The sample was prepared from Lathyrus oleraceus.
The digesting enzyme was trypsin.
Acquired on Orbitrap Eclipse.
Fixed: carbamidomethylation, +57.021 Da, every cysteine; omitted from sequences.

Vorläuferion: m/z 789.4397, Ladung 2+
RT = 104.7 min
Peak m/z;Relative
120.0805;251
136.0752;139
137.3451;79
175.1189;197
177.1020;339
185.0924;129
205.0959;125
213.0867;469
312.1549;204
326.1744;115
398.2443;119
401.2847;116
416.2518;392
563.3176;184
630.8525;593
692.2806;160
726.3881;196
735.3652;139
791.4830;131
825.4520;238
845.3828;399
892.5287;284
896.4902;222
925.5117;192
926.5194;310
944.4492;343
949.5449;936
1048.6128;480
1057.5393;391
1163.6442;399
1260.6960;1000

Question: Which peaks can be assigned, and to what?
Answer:
- 120.0805: imm(F)
- 136.0752: imm(Y)
- 175.1189: y1
- 177.1020: a2
- 185.0924: int PD-CO
- 205.0959: b2
- 213.0867: int PD
- 312.1549: int PDV
- 401.2847: y3
- 630.8525: y11^2
- 791.4830: y6
- 892.5287: y7
- 949.5449: y8
- 1048.6128: y9
- 1163.6442: y10
- 1260.6960: y11

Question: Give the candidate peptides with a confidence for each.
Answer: GFLPDVGTYNILLR (0.99)
Another precursor seems to contribute: RSEM(+15.99)PLDVLINNAAVYFPTAK, charge 3, m/z 789.08; its peaks: y4 416.2518, y5 563.3176, y7 825.4520, b7 845.3828, y8 896.4902, b8 944.4492, b9 1057.5393